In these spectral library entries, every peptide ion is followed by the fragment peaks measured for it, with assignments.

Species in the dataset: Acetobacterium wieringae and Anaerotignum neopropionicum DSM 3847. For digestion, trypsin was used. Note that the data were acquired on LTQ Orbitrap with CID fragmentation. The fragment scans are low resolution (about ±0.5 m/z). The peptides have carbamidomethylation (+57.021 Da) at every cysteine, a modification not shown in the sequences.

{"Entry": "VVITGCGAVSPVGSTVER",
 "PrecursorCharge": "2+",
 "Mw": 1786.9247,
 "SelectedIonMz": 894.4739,
 "msms": {"375.4": 33, "490.5": 31, "508.3": 159, "509.3": 48, "529.4": 32, "584.4": 31, "591.5": 38, "593.3": 45, "602.4": [34, "a6"], "627.1": 39, "648.4": [115, "y6"], "656.5": 235, "657.4": 101, "658.5": 41, "697.8": 33, "711.4": 33, "728.3": 56, "738.9": [74, "y15(2+)"], "740.4": [34, "b8-H2O"], "744.2": 34, "755.6": 58, "756.6": 31, "757.9": 36, "758.6": 45, "792.9": 56, "795.5": [77, "y16(2+)"], "826.8": 39, "829.9": 207, "830.6": 999, "839.4": [65, "b9-H2O"], "844.4": [242, "y8"], "857.4": [261, "b9"], "867.6": 31, "875.3": 98, "876.5": 109, "884.5": 91, "885.4": 70, "926.3": 51, "931.5": [561, "y9"], "944.4": [63, "b10"], "999.6": 47, "1030.6": [114, "y10"], "1031.6": [40, "y10+i"], "1056.5": 198, "1057.5": 121, "1112.5": 62, "1113.7": 52, "1130.6": 188, "1131.4": 70, "1132.4": 35, "1140.6": 60, "1158.6": [78, "y12"], "1184.6": 97, "1185.6": 75, "1299.7": 75, "1300.6": 32, "1370.9": 76, "1375.7": [43, "y14"], "1411.6": 77, "1476.8": [31, "y15"], "1510.7": 85, "1511.8": 61, "1613.6": 36, "1640.0": 36}}
Chance of being right: 0.99